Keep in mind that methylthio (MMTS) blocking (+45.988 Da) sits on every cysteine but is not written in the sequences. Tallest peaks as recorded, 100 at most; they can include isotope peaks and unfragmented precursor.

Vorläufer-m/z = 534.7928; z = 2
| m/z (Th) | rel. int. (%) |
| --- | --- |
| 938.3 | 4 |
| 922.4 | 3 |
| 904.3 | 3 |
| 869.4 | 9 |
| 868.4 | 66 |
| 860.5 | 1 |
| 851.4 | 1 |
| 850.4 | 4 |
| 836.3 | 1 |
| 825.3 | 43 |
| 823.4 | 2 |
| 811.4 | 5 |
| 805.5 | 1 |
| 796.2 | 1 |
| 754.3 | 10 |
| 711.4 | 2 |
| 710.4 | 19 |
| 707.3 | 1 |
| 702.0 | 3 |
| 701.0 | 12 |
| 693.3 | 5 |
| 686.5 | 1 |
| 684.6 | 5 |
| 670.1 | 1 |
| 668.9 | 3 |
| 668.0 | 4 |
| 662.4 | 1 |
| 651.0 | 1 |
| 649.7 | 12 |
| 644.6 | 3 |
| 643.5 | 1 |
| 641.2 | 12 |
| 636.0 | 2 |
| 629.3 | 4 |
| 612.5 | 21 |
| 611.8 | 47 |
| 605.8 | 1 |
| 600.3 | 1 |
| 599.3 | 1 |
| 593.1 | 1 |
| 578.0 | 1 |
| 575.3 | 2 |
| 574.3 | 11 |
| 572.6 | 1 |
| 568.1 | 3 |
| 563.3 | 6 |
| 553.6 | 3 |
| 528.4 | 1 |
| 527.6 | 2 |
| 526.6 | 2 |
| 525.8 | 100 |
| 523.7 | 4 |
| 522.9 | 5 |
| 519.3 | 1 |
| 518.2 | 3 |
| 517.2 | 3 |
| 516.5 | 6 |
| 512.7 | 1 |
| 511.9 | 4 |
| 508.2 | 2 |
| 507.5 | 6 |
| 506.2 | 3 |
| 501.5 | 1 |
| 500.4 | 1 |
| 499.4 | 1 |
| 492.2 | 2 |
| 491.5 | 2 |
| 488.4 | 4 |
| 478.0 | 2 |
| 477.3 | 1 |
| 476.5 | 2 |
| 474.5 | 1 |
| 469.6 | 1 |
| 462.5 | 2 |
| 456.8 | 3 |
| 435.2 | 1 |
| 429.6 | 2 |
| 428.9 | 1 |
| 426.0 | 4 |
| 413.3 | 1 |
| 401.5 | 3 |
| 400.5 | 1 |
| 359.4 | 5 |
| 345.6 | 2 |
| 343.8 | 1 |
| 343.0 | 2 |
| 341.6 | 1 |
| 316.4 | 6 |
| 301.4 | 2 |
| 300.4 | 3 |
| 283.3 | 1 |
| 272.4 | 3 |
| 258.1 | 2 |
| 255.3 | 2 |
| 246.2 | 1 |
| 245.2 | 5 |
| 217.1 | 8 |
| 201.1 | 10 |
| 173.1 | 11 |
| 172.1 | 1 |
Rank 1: SLGTFSMVVK, firm, 99%
Elemental formula: C48H81N11O14S; Calculated mass: 1067.5685 Da; Error: +2.4 ppm; Backbone bonds with an ion: 6 of 9; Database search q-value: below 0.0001; Source protein: Cytochrome b5 heme-binding domain-containing protein (BEMITA_LOCUS3087, A0A9P0A3G2); Protein's organism: Bemisia tabaci
Peak identities:
- parent-H2O 2+, 525.8
- y8, 868.4
- y6, 710.4
- a2, 173.1
- b2, 201.1
- y8 13C, 869.4
- y5, 563.3
- y7, 811.4
- y8-H2O, 850.4
- b9, 922.4
- b9-H2O, 904.3
- b5, 506.2
- b8, 823.4
- y6 13C, 711.4

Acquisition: The sample was prepared from Bemisia tabaci. Sample details: material: whole adult insects; medium: cotton seedlings. Enzyme: trypsin. Measured on LTQ Orbitrap Velos. Fragment m/z values are accurate only to about 0.5.